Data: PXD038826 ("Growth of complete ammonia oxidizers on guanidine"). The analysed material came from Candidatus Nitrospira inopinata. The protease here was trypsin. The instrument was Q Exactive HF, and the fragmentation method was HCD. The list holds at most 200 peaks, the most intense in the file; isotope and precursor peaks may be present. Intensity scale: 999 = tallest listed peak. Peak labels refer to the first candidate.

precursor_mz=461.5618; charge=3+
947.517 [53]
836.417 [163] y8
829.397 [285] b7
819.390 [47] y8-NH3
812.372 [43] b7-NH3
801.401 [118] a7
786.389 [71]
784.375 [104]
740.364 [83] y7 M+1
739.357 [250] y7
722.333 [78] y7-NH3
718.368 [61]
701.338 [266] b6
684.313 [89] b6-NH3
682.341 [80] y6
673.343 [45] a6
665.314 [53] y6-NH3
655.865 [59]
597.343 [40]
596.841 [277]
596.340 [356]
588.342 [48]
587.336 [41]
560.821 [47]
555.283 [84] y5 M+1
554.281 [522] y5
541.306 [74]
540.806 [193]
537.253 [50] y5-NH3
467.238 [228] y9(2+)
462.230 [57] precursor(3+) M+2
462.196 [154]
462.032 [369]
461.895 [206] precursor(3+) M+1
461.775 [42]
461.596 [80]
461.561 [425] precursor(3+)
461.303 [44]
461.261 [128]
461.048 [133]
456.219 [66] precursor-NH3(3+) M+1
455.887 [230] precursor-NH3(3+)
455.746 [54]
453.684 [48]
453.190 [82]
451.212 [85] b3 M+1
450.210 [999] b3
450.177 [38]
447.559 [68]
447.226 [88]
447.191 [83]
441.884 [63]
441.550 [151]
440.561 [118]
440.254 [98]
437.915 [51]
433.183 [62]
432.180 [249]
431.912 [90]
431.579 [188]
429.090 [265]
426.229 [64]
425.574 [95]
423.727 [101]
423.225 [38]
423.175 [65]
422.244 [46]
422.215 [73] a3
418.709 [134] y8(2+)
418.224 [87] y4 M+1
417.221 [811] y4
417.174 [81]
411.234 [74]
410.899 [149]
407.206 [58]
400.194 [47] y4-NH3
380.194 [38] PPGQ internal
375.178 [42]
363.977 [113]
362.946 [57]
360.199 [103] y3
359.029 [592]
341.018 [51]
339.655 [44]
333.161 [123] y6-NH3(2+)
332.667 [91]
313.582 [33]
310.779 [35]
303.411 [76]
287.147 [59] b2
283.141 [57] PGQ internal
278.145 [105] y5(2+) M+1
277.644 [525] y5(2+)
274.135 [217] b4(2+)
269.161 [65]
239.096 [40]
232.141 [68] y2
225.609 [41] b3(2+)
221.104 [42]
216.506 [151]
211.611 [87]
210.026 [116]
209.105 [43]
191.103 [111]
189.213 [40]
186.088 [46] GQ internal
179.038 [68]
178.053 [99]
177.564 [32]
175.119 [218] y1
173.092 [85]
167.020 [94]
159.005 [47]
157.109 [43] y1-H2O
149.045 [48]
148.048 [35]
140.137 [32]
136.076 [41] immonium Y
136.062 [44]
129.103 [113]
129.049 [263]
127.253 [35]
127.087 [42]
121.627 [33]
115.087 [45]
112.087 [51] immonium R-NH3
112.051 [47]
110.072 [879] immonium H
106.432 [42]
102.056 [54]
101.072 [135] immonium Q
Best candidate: [Carbamyl]-RSYPPGQHGQGR (80%); something unlisted (20%)
Measured neutral mass: 1381.664 Da